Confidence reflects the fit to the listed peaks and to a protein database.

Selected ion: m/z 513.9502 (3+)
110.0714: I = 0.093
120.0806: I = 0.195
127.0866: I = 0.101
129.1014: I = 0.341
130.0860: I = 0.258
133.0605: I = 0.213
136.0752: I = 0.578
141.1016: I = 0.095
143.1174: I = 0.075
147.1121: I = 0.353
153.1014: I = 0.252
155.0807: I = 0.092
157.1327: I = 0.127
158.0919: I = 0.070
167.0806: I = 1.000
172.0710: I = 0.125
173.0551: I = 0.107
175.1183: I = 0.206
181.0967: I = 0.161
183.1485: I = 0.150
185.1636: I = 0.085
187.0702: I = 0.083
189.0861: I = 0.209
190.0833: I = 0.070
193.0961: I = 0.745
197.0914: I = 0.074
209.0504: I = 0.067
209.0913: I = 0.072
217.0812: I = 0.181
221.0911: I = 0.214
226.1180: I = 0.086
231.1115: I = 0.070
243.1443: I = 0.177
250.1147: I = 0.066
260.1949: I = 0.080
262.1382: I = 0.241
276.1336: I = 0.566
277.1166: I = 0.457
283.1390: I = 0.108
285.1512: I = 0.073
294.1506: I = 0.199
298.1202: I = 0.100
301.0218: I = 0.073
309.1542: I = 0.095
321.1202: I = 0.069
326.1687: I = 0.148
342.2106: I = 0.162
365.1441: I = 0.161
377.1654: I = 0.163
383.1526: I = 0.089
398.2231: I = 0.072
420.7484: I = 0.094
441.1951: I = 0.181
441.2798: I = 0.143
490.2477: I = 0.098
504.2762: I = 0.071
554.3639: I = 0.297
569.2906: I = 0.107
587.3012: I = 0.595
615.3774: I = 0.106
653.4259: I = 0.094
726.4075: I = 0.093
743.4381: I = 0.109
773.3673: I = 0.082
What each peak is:
| m/z | ion |
|---|---|
| 147.1121 | y(1) +K |
| 262.1382 | y(2) +D |
| 377.1654 | y(3) +D |
| 189.0861 | y(3)²⁺ |
| 490.2477 | y(4) +L |
| 587.3012 | y(5) +P |
| 294.1506 | y(5)²⁺ |
| 773.3673 | y(7) +GE |
| 243.1443 | b(2) +NK |
| 342.2106 | b(3) +V |
| 441.2798 | b(4) +V |
| 554.3639 | b(5) +L |
| 653.4259 | b(6) +V |
| 129.1014 | y(1)-H2O |
| 130.0860 | y(1)-NH3 |
| 569.2906 | y(5)-H2O |
| 285.1512 | y(5)-H2O²⁺ |
| 226.1180 | b(2)-NH3 |
| 326.1687 | int PLD |
| 441.1951 | int PLDD |
Best candidate: NKVVLVNGEPLDDK, 99%
PTMs: none | Molecular formula: C67H114N18O23 | Share of listed intensity explained: 34% | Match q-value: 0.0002 | Protein: Signal peptidase I (lepB, A0A0K2GFH6) | Position in protein: 154-167 | Species: Nitrospira moscoviensis

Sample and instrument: This one is from Nitrospira moscoviensis. Experimental condition: run type: fraction series; strain: M-1; genome: NZ_CP011801.1; material: cells; medium: NOB mineral salts medium with nitrite; setting: membrane bioreactor, steady state; extract: soluble protein fraction, high pH reversed-phase fractionated; fraction: high pH fraction 2. Digestion of the proteins employed trypsin. The mass spectrometer used for acquisition was Q Exactive.